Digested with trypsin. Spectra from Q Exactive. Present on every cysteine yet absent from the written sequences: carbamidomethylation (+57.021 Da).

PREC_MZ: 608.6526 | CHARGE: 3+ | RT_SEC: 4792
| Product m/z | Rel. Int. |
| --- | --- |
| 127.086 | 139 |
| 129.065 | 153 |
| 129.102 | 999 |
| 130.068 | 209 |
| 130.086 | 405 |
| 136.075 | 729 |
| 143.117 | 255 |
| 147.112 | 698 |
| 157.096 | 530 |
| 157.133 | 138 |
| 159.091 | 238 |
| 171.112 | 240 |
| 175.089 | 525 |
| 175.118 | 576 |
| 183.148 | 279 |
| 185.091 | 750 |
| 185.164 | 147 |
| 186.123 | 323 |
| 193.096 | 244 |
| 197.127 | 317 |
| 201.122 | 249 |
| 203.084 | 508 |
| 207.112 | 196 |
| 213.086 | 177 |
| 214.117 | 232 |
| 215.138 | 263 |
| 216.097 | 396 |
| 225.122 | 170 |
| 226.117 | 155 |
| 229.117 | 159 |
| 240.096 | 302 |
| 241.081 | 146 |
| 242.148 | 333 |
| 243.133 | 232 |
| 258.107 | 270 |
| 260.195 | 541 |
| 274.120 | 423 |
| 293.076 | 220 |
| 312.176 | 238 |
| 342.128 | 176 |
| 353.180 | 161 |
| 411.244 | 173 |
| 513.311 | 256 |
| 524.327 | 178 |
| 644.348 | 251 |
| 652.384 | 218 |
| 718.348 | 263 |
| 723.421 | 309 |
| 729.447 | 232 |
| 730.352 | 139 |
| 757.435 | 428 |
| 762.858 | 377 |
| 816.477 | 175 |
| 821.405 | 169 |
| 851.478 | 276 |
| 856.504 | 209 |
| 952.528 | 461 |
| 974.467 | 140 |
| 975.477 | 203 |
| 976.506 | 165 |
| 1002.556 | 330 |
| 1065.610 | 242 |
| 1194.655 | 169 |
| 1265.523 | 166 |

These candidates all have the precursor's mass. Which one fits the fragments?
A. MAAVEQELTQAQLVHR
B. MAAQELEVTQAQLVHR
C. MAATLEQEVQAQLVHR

Answer: A

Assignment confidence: almost certain
Labelled peaks: y1 +R (175.12), y2 +H (312.18), y3 +V (411.24), y4 +L (524.33), y5 +Q (652.38), y6 +A (723.42), y7 +Q (851.48), y8 +T (952.53), y9 +L (1065.61), y10 +E (1194.66), b2 +MA (203.08), b3 +A (274.12), a2 (175.09), internal AAV (242.15)